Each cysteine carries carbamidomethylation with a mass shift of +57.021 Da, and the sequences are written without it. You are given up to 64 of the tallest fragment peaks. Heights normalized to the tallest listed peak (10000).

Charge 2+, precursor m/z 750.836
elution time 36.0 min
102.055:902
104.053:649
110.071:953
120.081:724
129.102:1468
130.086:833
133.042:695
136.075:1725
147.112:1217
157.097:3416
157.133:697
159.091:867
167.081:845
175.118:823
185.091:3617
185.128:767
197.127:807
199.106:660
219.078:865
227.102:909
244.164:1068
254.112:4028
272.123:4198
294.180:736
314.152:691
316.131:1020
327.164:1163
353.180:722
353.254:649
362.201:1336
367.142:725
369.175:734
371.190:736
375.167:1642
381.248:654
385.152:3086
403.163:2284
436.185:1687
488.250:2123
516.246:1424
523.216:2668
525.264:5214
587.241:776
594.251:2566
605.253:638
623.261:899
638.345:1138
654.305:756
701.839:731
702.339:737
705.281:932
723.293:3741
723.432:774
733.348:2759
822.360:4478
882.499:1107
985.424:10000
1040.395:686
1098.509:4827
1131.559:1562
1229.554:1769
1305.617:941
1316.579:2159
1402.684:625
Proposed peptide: SPSMIYVEASCEK
P(correct): 99%
Other candidates: nothing close
Modifications: only the fixed ones; Calculated monoisotopic mass: 1499.6636 Da; Share of listed intensity explained: 66%; Bond coverage: 10 of 12; Neutral mass: 1499.657 Da; Order not fixed by the main ion series: S1-P2, C11-E12
What each peak is: 102.055 immonium E | 104.053 immonium M | 129.102 y1-H2O | 130.086 y1-NH3 | 133.042 immonium C(cam) | 136.075 immonium Y | 147.112 y1 | 157.097 a2 | 167.081 b2-H2O | 185.091 b2 | 219.078 SM internal | 254.112 b3-H2O | 272.123 b3 | 316.131 PSM internal | 375.167 a4 | 385.152 b4-H2O | 403.163 b4 | 436.185 y3 | 488.250 a5 | 516.246 b5 | 523.216 y4 | 594.251 y5 | 705.281 y6-H2O | 723.293 y6 | 822.360 y7 | 985.424 y8 | 1098.509 y9 | 1229.554 y10 | 1316.579 y11

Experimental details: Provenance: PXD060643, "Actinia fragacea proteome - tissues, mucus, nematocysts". The analysed material came from Actinia fragacea. Sample conditions: extract: SDT buffer protein extract, trypsin digest. Digest: trypsin. Spectrometer: Q Exactive HF.